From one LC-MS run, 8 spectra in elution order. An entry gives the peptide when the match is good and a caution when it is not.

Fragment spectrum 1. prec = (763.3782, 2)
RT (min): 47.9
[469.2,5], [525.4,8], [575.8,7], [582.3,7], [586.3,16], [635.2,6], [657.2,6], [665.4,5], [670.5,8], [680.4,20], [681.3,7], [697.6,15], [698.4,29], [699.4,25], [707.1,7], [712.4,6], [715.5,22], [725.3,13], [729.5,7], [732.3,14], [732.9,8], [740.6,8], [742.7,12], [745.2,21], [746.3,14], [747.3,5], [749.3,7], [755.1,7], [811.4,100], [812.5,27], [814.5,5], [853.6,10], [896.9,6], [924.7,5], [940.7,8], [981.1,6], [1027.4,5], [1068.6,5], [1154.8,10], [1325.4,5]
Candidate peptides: no peptide assigned

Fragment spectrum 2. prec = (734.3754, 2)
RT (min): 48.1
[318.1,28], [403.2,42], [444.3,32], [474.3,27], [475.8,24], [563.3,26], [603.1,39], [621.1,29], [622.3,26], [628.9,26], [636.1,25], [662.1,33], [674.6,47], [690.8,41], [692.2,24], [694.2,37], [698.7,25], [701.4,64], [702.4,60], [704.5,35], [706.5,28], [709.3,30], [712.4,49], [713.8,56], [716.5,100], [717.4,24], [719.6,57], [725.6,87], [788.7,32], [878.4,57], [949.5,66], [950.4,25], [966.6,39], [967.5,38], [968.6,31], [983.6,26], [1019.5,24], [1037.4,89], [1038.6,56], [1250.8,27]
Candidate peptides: no reliable match

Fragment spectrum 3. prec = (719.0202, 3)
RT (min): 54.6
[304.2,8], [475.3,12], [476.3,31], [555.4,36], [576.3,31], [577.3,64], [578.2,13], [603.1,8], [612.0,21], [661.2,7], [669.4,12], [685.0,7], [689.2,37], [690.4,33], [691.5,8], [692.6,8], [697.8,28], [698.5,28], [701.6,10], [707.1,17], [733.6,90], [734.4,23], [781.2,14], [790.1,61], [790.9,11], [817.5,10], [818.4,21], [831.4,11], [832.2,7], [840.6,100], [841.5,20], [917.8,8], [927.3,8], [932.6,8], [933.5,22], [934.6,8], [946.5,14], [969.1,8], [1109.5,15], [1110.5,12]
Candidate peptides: {"TVLTM[+15.9949]QQQYLDGAITN[+0.9840]GER": "65%", "TVLTM[+15.9949]QQQYLDGAITNGER isolated at M+1": "20%"}
Source protein: DNA-directed RNA polymerase subunit beta' (rpoC, A0A7W8E2M8); Protein positions: 670-688
Peak identities under the best match:
* 304.2 = y2
* 476.3 = y4
* 555.4 = b9^2
* 577.3 = y5
* 578.2 = y5 isotope
* 603.1 = b10-18^2
* 612.0 = b10^2
* 669.4 = y12^2 or b11^2
* 689.2 = b12-18^2
* 690.4 = y6 or b6
* 697.8 = b12^2
* 733.6 = y13^2 or b13^2
* 781.2 = b14-18^2
* 790.1 = b14^2
* 818.4 = y8 or b7
* 831.4 = b15-18^2
* 840.6 = b15^2
* 933.5 = y9
* 934.6 = y9 isotope
* 946.5 = b8
* 969.1 = y17-18^2
* 1109.5 = b9
* 1110.5 = b9 isotope

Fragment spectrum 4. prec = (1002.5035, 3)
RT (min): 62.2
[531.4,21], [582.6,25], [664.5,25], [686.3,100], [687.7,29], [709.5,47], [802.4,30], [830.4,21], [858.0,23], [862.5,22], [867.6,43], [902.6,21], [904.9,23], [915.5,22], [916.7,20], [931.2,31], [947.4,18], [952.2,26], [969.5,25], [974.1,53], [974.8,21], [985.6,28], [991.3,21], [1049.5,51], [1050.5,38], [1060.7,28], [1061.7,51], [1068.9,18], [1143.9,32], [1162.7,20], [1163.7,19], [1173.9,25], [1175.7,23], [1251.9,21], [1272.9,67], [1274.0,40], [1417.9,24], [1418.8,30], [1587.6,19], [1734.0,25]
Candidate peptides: {"ALKAEGYEVVLVNSNPASIM[+15.9949]TDPEVADR isolated at M+1": "60%", "ALKAEGYEVVLVNSN[+0.9840]PASIM[+15.9949]TDPEVADR": "20%", "ALKAEGYEVVLVN[+0.9840]SNPASIM[+15.9949]TDPEVADR": "10%"}
Peak identities under the best match:
* 686.3 = y6
* 709.5 = y13^2
* 858.0 = y16-18^2
* 862.5 = b8
* 902.6 = y8
* 969.5 = b19-18^2
* 1049.5 = y9
* 1050.5 = y9 isotope
* 1060.7 = b10
* 1162.7 = y10
* 1173.9 = b11
* 1272.9 = b12
* 1274.0 = b12 isotope
* 1417.9 = y13

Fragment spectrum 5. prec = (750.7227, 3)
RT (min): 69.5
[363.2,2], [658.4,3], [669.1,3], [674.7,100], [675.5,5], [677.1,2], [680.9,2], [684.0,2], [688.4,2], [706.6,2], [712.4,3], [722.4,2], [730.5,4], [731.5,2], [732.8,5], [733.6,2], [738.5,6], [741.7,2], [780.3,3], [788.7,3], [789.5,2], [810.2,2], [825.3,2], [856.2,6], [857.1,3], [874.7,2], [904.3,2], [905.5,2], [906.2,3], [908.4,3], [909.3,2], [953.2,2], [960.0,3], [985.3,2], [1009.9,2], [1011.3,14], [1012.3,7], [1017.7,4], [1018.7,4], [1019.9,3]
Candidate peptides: {"DIPNVSEHALRDLDESGIIR isolated at M+1": "55%", "DIPN[+0.9840]VSEHALRDLDESGIIR": "5%"}
Peak identities under the best match:
* 674.7 = b12^2 or y18^3
* 856.2 = y15^2
* 1011.3 = y18^2
* 1017.7 = y9

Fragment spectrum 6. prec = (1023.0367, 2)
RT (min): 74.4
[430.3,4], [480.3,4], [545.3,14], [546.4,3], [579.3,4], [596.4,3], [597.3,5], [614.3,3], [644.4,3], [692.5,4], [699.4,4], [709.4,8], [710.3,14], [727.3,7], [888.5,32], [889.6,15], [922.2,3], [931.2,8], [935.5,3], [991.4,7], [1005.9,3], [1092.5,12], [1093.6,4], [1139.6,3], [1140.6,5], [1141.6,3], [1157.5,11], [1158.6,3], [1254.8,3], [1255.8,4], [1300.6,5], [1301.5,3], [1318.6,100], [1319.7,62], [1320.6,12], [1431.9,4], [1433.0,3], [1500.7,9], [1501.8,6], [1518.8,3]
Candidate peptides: {"AILNDSLPEGMPYVN[+0.9840]GLLK": "98%"}
Mass error: +1.8 ppm; Cleavages seen: 8 of 18; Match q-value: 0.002; Source protein: DNA-directed RNA polymerase subunit beta' (rpoC, A0A4Q0T5L3); Protein positions: 589-607; Order taken from the database: A1-I2, L3-D5, P8-E9, G10-Y13, G16-K19
Peak identities:
* 430.3 = y4
* 545.3 = y5
* 546.4 = y5 isotope
* 596.4 = b6-18
* 597.3 = b6-17
* 614.3 = b6
* 644.4 = y6
* 699.4 = a7
* 709.4 = b7-18
* 710.3 = b7-17
* 727.3 = b7
* 931.2 = y17^2
* 935.5 = b9-18
* 1092.5 = y10
* 1093.6 = y10 isotope
* 1300.6 = y12-18
* 1301.5 = y12-18 isotope
* 1318.6 = y12
* 1319.7 = y12 isotope
* 1431.9 = y13
* 1433.0 = y13 isotope
* 1500.7 = b14
* 1518.8 = y14

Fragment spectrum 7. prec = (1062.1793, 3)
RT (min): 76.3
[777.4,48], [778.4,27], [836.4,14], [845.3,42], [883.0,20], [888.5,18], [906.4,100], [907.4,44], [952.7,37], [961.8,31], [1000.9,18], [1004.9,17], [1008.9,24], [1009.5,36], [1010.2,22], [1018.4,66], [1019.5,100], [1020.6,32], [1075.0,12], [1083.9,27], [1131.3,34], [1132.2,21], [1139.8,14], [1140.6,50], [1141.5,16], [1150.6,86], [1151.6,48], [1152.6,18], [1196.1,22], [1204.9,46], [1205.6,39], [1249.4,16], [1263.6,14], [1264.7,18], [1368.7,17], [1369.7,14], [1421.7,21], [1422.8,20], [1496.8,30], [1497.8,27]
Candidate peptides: unknown

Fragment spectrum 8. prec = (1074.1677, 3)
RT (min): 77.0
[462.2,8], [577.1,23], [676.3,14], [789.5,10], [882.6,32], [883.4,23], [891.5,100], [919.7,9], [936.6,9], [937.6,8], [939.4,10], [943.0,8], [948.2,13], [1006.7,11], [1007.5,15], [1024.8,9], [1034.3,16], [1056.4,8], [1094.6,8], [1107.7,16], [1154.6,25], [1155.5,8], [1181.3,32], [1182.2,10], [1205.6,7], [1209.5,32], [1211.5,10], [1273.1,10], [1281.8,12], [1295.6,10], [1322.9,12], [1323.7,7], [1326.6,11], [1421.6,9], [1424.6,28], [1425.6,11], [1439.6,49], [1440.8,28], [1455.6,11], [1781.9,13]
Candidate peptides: {"DMKEQEVFFGDIPLM[+15.9949]SQN[+0.9840]GTFIVN[+0.9840]GTER": "95%"}
Mass error: +2.2 ppm; Cleavages seen: 14 of 27; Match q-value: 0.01; Order taken from the database: D1-V7, P13-M15, S16-Q17, G19-T20, G25-R28
Peak identities:
* 462.2 = y4
* 577.1 = y5
* 676.3 = y6
* 789.5 = y7
* 882.6 = y16-18^2
* 891.5 = y16^2
* 936.6 = y8
* 939.4 = y17-17^2 or y17-18^2
* 948.2 = y17^2
* 1006.7 = b17^2
* 1007.5 = b8
* 1034.3 = y19^2
* 1094.6 = y10
* 1107.7 = y20^2
* 1154.6 = b9
* 1155.5 = b9 isotope
* 1181.3 = y21^2
* 1209.5 = y11
* 1211.5 = b10
* 1273.1 = b22^2
* 1322.9 = b23^2
* 1326.6 = b11
* 1421.6 = b12-18
* 1424.6 = y13
* 1425.6 = y13 isotope
* 1439.6 = b12
* 1440.8 = b12 isotope
* 1781.9 = y16

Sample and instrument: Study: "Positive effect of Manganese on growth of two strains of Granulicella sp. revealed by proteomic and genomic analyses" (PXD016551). Sample: Granulicella sp. The study tests how manganese, the trace element that best enhanced growth, changes the cytosolic proteome of two Acidobacteria strains (Granulicella sp. 5B5 and WH15) isolated from decaying wood. Cultures grown in PSYL5 medium with MnCl2 or without trace elements were harvested at day 4 in triplicate, and protein lanes were cut into gel slices for LC-MS/MS. Cells bead-beaten in TE buffer, cytosolic proteins separated by SDS-PAGE, lanes cut into 10 slices, in-gel trypsin digestion; EASY-nLC II 76 min gradient, LTQ Orbitrap Velos, data-dependent top-20 CID, positive mode. The sample: strain: WH15; genome: CP042596; material: cells (cytosolic protein extract); time: day 4 of growth; medium: PSYL5 medium. Proteolysis: trypsin. Mass spectrometer: LTQ Orbitrap Velos. Fragmentation method: CID. Fragment masses are of low resolution, good to about 0.5 m/z.